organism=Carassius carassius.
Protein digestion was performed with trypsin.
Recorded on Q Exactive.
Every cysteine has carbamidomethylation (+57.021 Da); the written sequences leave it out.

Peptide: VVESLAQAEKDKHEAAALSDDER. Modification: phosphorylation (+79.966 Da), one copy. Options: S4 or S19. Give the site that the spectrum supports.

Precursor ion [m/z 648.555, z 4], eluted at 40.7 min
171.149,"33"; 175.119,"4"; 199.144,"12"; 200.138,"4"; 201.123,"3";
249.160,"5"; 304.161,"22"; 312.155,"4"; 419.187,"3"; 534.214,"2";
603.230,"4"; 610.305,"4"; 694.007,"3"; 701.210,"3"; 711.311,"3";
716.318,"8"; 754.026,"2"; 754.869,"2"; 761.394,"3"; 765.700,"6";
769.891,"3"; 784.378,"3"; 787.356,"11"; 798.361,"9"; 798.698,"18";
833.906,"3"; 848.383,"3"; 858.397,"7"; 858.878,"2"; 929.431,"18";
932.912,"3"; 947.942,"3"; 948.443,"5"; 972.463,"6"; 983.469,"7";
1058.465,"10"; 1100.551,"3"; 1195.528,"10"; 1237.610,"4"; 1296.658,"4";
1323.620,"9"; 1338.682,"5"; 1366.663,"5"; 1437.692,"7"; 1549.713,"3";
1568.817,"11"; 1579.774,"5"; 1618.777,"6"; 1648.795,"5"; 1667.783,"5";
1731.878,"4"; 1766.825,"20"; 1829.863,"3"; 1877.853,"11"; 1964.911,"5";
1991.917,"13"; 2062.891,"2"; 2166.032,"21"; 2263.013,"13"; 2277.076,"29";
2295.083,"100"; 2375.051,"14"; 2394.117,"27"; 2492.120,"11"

When tested against y5 at 701.210, y12^2 at 711.311 and y16^2 at 932.912, the placement at S19 holds and the placement at S4 does not. The location is S19: VVESLAQAEKDKHEAAALS[Phospho]DDER.

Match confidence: 0.99
Labelled peaks: 2295.08 = y21-H3PO4 | 171.15 = a2 | 2394.12 = y22-H3PO4 | 304.16 = y2 | 2166.03 = y20-H3PO4 | 1766.83 = y16-H3PO4 | 929.43 = y9-H3PO4 | 798.70 = y21^3 iso1 | 2375.05 = y21-H2O | 199.14 = b2 | 787.36 = y7-H3PO4 | 2492.12 = y22 | 1195.53 = y11-H3PO4 | 1058.47 = y10-H3PO4 | 1323.62 = y12-H3PO4 | 798.36 = y21^3 | 716.32 = y6-H3PO4 | 858.40 = y8-H3PO4 | 983.47 = y18-H3PO4^2 | 948.44 = y17-H3PO4^2 iso1 | 603.23 = y5-H3PO4 | 175.12 = y1 | 932.91 = y16^2 | 419.19 = y3 | 201.12 = internal SL | 711.31 = y12^2 | 947.94 = y17-H3PO4^2 | 701.21 = y5 | 534.21 = y4